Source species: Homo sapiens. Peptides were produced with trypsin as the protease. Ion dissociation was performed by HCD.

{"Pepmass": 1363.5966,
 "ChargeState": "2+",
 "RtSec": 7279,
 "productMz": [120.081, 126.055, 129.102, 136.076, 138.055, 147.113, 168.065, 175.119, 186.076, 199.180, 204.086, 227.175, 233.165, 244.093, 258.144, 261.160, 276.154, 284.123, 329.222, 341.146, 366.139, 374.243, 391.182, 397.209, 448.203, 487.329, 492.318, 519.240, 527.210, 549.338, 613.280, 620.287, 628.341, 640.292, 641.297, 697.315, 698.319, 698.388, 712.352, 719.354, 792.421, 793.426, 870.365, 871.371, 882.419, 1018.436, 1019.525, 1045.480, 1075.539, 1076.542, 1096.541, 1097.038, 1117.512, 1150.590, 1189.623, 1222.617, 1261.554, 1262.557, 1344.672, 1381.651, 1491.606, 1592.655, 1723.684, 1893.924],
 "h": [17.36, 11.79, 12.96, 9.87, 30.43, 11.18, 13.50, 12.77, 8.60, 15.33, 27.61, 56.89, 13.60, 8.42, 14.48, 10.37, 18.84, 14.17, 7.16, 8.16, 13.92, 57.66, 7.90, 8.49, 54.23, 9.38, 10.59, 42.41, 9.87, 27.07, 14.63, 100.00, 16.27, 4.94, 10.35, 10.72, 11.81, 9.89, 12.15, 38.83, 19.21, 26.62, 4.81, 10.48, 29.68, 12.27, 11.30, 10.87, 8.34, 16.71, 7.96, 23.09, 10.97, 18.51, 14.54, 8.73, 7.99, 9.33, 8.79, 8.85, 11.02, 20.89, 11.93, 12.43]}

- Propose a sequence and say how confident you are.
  {"ILFINNC[+57.0215]QMTDDSEYYVTAGDEK": "99%"}

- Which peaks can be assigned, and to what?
  y1: 147.11
y2: 276.15
y3: 391.18
y4: 448.20
y5: 519.24
y6: 620.29
y7: 719.35
y8: 882.42
y9: 1045.48
y11: 1261.55
y13: 1491.61
y14: 1592.66
y15: 1723.68
b2: 227.18
b3: 374.24
b4: 487.33
y1-H2O: 129.10
y2-H2O: 258.14
b6-NH3: 698.39
b9-NH3: 1117.51
a2: 199.18
int LF-CO: 233.17
int AGD: 244.09
int LF: 261.16
imm. F: 120.08
imm. Y: 136.08
y11 isotope: 1262.56